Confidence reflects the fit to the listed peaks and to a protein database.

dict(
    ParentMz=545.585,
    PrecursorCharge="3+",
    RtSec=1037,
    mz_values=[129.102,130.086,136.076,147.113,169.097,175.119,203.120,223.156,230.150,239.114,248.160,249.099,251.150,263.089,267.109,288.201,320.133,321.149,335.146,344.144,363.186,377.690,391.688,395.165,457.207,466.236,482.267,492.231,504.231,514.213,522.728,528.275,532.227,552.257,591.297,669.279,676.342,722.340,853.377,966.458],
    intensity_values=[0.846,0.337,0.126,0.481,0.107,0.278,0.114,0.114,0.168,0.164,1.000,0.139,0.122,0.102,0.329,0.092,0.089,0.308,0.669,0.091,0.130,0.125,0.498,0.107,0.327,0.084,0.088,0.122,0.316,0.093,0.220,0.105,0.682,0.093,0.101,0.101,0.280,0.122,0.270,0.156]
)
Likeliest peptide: HEAGHHLMMVEDTK
Reliability: near certain
Elemental formula: C68H107N21O22S2; Calculated monoisotopic mass: 1633.7341 Da; Share of listed intensity explained: 81%; Species: Myxococcus xanthus; Precursor neutral mass: 1633.733 Da; Stretches of unproven order: H1-E2, A3-G4
Peak labels:
129.10	y1-18
130.09	y1-17
147.11	y1
223.16	internal HL-28
230.15	y2-18
239.11	a2
248.16	y2
249.10	b2-18
251.15	internal HL
263.09	internal MM
267.11	b2
320.13	b3-18
335.15	b6^2
344.14	internal VED
363.19	y3
391.69	b7^2
395.17	b4
457.21	b8^2
492.23	y4
504.23	a5
514.21	b5-18
522.73	b9^2
532.23	b5
591.30	y5
669.28	b6
722.34	y6
853.38	y7
966.46	y8

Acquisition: Species of origin: Myxococcus xanthus DK 1622. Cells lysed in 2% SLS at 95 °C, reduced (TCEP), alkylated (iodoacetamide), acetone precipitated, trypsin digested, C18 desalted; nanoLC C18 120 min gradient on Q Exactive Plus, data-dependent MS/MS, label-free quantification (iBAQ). Sample conditions: strain: DK1622 derivative. Proteolysis was carried out with trypsin.